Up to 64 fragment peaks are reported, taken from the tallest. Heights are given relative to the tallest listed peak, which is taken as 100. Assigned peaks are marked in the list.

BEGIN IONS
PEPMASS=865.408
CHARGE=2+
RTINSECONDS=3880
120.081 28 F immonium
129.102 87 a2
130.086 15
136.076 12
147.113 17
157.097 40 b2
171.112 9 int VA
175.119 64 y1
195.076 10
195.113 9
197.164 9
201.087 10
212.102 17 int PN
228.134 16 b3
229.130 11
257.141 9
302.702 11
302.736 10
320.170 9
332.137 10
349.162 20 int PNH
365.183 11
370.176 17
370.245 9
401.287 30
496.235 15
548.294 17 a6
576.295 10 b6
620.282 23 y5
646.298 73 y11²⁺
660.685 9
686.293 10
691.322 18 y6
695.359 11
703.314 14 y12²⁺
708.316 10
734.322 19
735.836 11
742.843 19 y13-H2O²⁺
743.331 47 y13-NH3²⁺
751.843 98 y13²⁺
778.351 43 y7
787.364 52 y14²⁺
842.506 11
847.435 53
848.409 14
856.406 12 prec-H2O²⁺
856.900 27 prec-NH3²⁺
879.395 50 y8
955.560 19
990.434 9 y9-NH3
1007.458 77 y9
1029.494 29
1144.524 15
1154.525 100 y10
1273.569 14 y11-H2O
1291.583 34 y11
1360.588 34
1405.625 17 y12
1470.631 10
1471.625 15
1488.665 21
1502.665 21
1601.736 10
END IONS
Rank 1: GVAPNHFQTSAGN[+0.9840]C[+57.0215]LR (prob. 90%)
Mods: deamidation on N13 and carbamidomethylation on C14 | Taxon: Caenorhabditis elegans | Order taken from the database: G1-V2, G12-L15

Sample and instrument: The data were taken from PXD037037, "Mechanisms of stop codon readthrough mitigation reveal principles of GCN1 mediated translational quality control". Species listed for the study: Caenorhabditis elegans and Homo sapiens. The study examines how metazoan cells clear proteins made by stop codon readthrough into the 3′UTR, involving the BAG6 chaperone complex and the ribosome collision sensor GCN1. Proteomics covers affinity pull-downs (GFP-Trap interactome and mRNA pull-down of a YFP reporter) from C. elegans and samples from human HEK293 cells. Digested with trypsin. The measurements used Q Exactive HF as the mass spectrometer and HCD for fragmentation.